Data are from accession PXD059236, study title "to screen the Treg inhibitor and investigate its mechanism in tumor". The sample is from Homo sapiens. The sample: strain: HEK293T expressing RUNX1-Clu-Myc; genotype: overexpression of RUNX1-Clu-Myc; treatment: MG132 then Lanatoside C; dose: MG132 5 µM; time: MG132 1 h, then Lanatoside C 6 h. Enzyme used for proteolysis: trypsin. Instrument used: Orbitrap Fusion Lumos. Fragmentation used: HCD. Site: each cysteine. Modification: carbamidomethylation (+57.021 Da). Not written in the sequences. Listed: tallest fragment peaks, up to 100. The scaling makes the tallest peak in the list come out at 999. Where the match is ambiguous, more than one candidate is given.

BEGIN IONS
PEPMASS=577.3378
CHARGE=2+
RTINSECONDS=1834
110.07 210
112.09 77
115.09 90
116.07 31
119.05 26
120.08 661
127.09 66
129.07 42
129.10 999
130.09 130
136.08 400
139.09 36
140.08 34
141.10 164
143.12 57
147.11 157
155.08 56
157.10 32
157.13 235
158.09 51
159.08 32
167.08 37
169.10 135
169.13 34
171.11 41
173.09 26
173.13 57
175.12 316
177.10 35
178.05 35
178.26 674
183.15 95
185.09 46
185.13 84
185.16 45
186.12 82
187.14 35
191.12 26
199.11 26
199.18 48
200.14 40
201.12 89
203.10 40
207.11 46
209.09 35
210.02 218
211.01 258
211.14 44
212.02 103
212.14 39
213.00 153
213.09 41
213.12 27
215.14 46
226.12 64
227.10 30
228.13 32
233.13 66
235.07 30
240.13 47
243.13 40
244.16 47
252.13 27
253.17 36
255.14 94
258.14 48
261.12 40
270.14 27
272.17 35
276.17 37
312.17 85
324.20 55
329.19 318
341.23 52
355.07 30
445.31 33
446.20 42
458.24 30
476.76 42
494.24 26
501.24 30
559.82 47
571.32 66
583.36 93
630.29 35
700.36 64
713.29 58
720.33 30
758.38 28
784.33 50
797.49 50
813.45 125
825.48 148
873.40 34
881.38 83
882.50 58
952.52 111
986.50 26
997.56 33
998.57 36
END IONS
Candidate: AIRLELQ(+0.98)GPR
Estimated confidence: 99%
Modifications: deamidation on Q7
Elemental formula: C50H88N16O15
Error: -0.4 ppm
Explained intensity: 24%
Bond coverage: 8 of 9
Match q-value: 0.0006
Measured neutral mass: 1152.661 Da
Residues whose order the peaks leave open: A1-I2
Marked peaks: 112.09 (imm. R-NH3) | 157.13 (a2) | 158.09 (y1-NH3) | 175.12 (y1) | 185.13 (b2) | 255.14 (y2-NH3) | 272.17 (y2) | 312.17 (y3-NH3) | 324.20 (b3-NH3) | 329.19 (y3) | 341.23 (b3) | 458.24 (y4) | 476.76 (y8-NH3++) | 571.32 (y5) | 583.36 (b5) | 700.36 (y6) | 797.49 (a7) | 813.45 (y7) | 825.48 (b7) | 882.50 (b8) | 952.52 (y8-NH3)